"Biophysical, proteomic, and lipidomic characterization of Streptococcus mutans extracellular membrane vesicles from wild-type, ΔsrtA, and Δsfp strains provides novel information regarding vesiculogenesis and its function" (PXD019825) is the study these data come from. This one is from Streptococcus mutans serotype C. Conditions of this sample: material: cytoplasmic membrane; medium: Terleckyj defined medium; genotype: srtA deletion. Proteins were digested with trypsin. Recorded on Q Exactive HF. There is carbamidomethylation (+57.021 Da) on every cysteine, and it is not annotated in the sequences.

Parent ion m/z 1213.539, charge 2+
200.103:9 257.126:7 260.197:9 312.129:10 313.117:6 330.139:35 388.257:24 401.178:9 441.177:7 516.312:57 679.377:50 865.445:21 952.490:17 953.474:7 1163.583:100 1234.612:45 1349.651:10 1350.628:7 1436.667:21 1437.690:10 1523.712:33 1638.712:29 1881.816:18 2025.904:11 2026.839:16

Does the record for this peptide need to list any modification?
No, none.

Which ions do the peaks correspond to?
200.103 → internal QA
257.126 → internal QAG
260.197 → y2
312.129 → b3-H2O
313.117 → b3-NH3
330.139 → b3
388.257 → y4
401.178 → b4
441.177 → b5-NH3
516.312 → y6
679.377 → y7
865.445 → y8
952.490 → y9
1163.583 → y11
1234.612 → y12
1349.651 → y13
1436.667 → y14
1523.712 → y15
1638.712 → y16
1881.816 → y18
2025.904 → y20

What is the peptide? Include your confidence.
1. NSQAGSGWDSSDAPNSWYGAGAIK [0.99]

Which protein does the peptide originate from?
Major cell-surface adhesin PAc (pac, P11657), residues 751 to 774 (not unique: other genes encoding it, 9).

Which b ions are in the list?
b3 and b4.

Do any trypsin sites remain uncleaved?
Missed cleavages: none.

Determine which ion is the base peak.
The peak at m/z 1163.583 comes from y11, that is, the last 11 residues (PNSWYGAGAIK), charge 1+.